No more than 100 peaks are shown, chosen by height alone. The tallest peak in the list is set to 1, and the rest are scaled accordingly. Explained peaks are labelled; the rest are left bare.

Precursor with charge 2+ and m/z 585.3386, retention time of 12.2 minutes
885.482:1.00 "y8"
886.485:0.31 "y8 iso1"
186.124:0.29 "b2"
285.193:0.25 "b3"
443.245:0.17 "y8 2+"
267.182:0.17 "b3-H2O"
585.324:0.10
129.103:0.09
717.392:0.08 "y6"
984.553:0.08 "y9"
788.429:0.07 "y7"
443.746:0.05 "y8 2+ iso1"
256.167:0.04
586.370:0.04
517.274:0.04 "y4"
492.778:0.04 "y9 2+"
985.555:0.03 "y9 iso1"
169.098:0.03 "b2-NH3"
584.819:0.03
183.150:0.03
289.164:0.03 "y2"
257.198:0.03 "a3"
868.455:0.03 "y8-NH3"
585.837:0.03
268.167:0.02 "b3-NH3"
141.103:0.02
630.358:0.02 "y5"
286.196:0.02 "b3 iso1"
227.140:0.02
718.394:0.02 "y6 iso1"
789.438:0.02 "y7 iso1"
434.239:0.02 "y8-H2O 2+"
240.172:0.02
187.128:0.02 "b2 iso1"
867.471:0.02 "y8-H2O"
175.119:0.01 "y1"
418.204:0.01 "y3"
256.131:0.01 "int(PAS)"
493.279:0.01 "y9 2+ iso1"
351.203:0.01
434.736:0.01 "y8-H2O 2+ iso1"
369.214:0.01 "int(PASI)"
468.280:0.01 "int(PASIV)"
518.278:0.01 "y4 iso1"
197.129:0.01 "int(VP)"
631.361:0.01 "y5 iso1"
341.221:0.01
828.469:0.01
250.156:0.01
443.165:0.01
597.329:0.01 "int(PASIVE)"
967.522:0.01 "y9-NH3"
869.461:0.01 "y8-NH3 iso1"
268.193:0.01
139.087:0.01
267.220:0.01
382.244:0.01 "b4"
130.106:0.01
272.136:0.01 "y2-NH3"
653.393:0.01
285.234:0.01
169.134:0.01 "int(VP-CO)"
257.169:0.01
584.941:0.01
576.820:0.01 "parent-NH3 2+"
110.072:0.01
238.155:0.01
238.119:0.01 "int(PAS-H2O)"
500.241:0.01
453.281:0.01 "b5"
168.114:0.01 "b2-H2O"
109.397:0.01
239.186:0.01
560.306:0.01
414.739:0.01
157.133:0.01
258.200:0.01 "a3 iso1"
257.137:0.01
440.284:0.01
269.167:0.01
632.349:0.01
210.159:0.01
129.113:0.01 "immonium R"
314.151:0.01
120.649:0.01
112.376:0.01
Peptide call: GKVPASIVENR
Certainty: high
Modified residues: none
Intensity explained: 85%
Backbone bonds with an ion: 9 of 10
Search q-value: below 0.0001
Residues whose order the peaks leave open: G1-K2

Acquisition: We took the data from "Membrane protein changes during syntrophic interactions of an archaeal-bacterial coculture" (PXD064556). Organisms in this study: Nitratidesulfovibrio vulgaris str. Hildenborough and Methanococcus maripaludis S2. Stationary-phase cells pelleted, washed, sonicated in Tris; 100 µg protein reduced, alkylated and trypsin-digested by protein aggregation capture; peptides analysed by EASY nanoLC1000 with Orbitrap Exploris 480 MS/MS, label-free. Conditions of this sample: material: whole cells; medium: CCMA medium, anaerobic, 37 °C; time: stationary phase. The digestion used trypsin. Tandem mass spectra were obtained on Orbitrap Exploris 480 by means of HCD fragmentation.